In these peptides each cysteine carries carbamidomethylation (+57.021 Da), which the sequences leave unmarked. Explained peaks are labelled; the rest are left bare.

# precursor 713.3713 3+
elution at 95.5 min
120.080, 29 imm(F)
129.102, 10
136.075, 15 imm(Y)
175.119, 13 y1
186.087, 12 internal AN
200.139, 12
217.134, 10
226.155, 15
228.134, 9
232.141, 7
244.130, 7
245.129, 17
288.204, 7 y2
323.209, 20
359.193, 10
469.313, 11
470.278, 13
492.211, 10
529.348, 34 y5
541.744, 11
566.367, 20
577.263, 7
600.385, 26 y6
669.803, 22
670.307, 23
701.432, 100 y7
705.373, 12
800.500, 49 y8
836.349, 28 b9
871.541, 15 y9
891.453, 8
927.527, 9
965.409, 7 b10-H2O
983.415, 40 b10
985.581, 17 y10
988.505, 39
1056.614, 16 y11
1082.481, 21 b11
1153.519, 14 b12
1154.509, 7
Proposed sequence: YPSSAGGSEFVANAVTAGLALR (95%)
Mods: none | Formula: C94H148N26O31 | Calculated monoisotopic mass: 2137.0804 Da | Bonds covered: 11 of 21 | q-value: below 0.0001 | From protein: Transmembrane protein (TGME49_219810, S8G8I6) | Protein positions: 657-678 | Species: Toxoplasma gondii

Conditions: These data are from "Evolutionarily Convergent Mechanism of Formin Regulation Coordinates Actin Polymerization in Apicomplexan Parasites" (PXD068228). The sample derives from Toxoplasma gondii ME49. Conditions of this sample: strain: ME49; extract: in-gel tryptic digest. The protease here was trypsin. Analysis was carried out on Orbitrap Eclipse.